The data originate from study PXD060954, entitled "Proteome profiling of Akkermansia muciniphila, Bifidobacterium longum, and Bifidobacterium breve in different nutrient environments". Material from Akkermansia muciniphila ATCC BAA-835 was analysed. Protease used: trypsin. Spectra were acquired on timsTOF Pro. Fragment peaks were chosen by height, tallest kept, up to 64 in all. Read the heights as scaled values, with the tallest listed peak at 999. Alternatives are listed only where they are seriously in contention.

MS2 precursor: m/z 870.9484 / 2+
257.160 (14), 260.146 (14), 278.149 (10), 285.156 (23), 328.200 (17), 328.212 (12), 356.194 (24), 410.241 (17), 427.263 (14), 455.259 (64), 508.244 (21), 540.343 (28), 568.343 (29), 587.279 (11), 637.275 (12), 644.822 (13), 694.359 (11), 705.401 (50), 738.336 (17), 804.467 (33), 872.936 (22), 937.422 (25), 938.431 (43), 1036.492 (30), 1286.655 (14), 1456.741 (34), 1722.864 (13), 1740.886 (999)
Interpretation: AGGVAVIHVGAATETEMK, 0.99
Modifications: none; Elemental formula: C74H125N21O25S; Theoretical neutral mass: 1739.8876 Da; Intensity explained: 88%; Backbone bonds with an ion: 10 of 17; From protein: Chaperonin GroEL (groEL, B2UKV8); Position in protein: 372-389; Order not shown by the fragments: A1-V4, G10-A12, T15-E16, M17-K18
Annotated peaks:
mz,ion
257.160,a4
278.149,y2
285.156,b4
356.194,b5
427.263,a6
455.259,b6
508.244,y4
568.343,b7
587.279,y11(2+)
637.275,y5
705.401,b8
738.336,y6
804.467,b9
937.422,y9
1036.492,y10
1286.655,y12
1456.741,y14
1740.886,parent